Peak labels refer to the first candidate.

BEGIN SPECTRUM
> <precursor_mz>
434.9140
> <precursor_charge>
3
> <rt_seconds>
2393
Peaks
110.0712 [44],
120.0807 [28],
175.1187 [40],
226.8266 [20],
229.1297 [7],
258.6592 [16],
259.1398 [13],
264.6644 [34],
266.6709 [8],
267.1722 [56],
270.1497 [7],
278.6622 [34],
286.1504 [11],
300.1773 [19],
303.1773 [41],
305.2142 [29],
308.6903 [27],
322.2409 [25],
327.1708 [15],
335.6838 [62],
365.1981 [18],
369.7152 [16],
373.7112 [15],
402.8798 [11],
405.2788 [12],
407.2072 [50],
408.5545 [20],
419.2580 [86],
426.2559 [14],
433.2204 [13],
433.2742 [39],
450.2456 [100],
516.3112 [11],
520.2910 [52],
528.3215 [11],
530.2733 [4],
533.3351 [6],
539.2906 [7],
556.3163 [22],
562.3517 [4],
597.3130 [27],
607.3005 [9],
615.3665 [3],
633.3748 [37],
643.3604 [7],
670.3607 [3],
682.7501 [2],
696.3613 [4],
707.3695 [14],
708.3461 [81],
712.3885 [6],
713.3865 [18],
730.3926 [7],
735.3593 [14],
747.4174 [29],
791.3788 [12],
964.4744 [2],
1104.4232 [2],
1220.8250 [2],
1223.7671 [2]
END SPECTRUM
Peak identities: 110.0712 immonium H, 175.1187 y1, 259.1398 y2-17, 270.1497 b2-17^2+, 278.6622 b2^2+, 305.2142 whole tag, 327.1708 b3-17^2+, 335.6838 b3^2+, 407.2072 y3, 419.2580 b1, 520.2910 y4, 528.3215 a2, 539.2906 b2-17, 556.3163 b2, 615.3665 y5-18, 633.3748 y5, 670.3607 b3, 730.3926 y6-17, 747.4174 y6
Match: [TMTpro]-NHNLIMTR
Confidence: confident
Modifications: a TMTpro tag on the N-terminus
Elemental formula: C49[13C]7H96N16[15N]2O15S
Calculated mass: 1301.7199 Da
Mass error: +0.2 ppm
Bonds covered: 6 of 7
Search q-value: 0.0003
Measured neutral mass: 1301.720 Da

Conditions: Digest: trypsin. What were the spectra measured on? Orbitrap Fusion Lumos.